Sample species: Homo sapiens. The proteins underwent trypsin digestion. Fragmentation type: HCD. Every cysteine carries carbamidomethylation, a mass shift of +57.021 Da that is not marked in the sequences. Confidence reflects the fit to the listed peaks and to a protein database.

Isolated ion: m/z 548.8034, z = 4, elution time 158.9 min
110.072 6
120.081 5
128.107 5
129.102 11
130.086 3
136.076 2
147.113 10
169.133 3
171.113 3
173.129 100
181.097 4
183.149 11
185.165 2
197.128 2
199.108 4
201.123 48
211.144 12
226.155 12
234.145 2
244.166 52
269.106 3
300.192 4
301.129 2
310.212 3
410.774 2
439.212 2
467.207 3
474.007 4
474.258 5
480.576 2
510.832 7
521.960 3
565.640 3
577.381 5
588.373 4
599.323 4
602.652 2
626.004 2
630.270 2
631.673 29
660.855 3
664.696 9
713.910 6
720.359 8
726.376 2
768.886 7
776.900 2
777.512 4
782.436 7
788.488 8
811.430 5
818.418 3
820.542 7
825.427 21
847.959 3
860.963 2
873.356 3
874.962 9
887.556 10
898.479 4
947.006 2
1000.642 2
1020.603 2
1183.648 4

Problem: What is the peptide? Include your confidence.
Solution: SIVPTMHYQDSLPRLPIPK - firm

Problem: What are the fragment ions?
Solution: 173.13 [a2]; 244.17 [y2]; 201.12 [b2]; 631.67 [y16+++]; 226.16 [y2-H2O]; 211.14 [int(LP)]; 129.10 [y1-H2O]; 183.15 [int(LP-CO)]; 147.11 [y1]; 664.70 [y17+++]; 510.83 [y9++]; 782.44 [y13++]; 820.54 [y7]; 110.07 [H immonium]; 713.91 [y12++]; 474.26 [y16++++ isotope]; 577.38 [int(PRLPI)]; 474.01 [y16++++]; 599.32 [y15+++]; 300.19 [b3]; 898.48 [y15++]; 199.11 [int(PT)]; 181.10 [int(PT-H2O)]; 467.21 [int(PTMH)]; 521.96 [y13+++]; 310.21 [int(IVP)]; 171.11 [int(PT-CO)]; 847.96 [y14++]; 130.09 [y1-NH3]; 565.64 [y14+++]; 269.11 [int(MH)]; 169.13 [int(VP-CO)]; 947.01 [y16++]; 197.13 [int(VP)]; 630.27 [int(PTMHY)]; 301.13 [int(HY)]; 410.77 [y7++]; 136.08 [Y immonium]